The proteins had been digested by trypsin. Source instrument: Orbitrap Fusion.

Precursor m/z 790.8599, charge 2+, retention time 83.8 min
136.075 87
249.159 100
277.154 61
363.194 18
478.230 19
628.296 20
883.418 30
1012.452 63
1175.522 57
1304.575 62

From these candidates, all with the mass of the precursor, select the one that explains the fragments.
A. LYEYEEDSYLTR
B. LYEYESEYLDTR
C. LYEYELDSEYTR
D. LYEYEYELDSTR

D fits best. Ion matches (b and y): 5 for A, 5 for B, 5 for C and 7 for D.

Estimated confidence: very high, 99%
Assignments: 136.075 (immonium Y) | 249.159 (a2) | 277.154 (b2) | 363.194 (y3) | 478.230 (y4) | 883.418 (y7) | 1012.452 (y8) | 1175.522 (y9) | 1304.575 (y10)